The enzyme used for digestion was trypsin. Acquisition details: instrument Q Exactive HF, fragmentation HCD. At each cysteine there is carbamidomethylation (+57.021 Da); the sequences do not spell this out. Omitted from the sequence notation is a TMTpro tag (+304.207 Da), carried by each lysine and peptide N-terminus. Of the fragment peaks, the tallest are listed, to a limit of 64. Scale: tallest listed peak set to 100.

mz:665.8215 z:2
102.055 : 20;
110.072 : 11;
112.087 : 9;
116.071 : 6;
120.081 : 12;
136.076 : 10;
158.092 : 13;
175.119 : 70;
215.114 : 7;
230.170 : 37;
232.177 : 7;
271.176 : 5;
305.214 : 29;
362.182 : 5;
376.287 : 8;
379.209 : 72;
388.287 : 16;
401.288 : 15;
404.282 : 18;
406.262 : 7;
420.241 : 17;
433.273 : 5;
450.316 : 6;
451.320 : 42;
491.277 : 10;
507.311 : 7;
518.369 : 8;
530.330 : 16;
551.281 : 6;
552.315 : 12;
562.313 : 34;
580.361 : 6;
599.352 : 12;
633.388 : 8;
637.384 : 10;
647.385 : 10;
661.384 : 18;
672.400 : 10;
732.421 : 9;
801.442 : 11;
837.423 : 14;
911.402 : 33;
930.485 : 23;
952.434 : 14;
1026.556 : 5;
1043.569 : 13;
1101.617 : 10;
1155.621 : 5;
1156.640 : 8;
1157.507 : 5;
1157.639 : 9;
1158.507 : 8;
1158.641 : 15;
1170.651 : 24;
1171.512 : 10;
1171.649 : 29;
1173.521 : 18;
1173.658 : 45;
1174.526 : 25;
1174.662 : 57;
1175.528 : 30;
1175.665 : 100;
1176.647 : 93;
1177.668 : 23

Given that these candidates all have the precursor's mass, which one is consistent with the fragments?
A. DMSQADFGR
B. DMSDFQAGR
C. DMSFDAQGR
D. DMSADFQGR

Best fit: A
b and y ions matched: 6 for A, 4 for B, 4 for C and 4 for D.

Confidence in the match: 0.99
Ions assigned: 175.12 [y1] | 379.21 [y3] | 911.40 [y8] | 420.24 [b1] | 551.28 [b2] | 952.43 [b6] | 158.09 [y1-NH3] | 215.11 [y2-NH3] | 362.18 [y3-NH3] | 112.09 [imm(R-NH3)] | 120.08 [imm(F)] | 305.21 [tag ion]